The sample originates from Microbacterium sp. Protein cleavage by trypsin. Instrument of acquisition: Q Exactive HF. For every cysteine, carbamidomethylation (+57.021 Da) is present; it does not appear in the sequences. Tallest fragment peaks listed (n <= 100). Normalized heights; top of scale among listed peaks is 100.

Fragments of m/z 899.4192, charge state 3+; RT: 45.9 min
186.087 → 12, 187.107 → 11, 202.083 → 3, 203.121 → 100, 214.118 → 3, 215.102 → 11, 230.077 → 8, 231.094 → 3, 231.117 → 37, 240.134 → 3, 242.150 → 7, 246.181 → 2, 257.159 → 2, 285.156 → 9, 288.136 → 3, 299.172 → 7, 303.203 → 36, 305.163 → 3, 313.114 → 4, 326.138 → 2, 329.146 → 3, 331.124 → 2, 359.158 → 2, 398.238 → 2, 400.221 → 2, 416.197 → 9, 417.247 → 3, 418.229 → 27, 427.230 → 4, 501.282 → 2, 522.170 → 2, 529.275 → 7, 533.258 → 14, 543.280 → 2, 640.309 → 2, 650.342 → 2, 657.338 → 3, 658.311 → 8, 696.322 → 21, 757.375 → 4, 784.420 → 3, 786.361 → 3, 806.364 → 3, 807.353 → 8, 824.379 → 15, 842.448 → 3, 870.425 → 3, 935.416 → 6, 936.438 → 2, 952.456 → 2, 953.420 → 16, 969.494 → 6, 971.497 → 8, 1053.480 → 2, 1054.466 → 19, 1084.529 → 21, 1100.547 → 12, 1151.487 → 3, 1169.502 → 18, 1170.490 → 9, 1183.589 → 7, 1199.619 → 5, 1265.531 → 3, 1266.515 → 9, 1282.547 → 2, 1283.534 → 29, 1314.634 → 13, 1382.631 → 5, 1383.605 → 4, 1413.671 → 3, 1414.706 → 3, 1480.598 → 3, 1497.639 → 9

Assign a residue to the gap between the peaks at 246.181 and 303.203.
The spacing comes out at 57.022. That corresponds to glycine (G), residue mass 57.021.

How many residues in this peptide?
Residue count: 24.

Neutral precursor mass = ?
Multiplying (m/z − 1.00728) by 3 gives a neutral mass of 2695.236 Da.

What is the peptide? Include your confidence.
MVGQLQKGEEVDVNDTEQYDN[Deamidated]GVK [very high, 98%]

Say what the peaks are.
186.087	internal GQ
187.107	internal VD-CO
202.083	internal ND-CO
203.121	a2
214.118	internal VN
215.102	internal VD
230.077	internal ND
231.117	b2
242.150	internal QL
246.181	y2
257.159	internal QK
285.156	internal VGQ
288.136	b3
299.172	internal GQL
303.203	y3
313.114	internal NDT-H2O
329.146	internal DVN
331.124	internal NDT
359.158	internal TEQ
398.238	internal VGQL
400.221	y4-H2O
416.197	b4
418.229	y4
427.230	internal GQLQ
501.282	a5
529.275	b5
533.258	y5
640.309	b6-NH3
657.338	b6
696.322	y6
806.364	y7-H2O
807.353	y7-NH3
824.379	y7
842.448	b8
935.416	y8-H2O
953.420	y8
971.497	b9
1054.466	y9
1100.547	b10
1151.487	y10-H2O
1169.502	y10
1199.619	b11
1265.531	y11-H2O
1266.515	y11-NH3
1283.534	y11
1314.634	b12
1480.598	y13-NH3
1497.639	y13

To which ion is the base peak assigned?
m/z 203.121 is a2: the first 2 residues (MV), charge 1+, minus CO.

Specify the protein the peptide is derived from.
Sugar ABC transporter substrate-binding protein (xylF, A0A4Y4BA09, Microbacterium maritypicum), residues 313 to 336.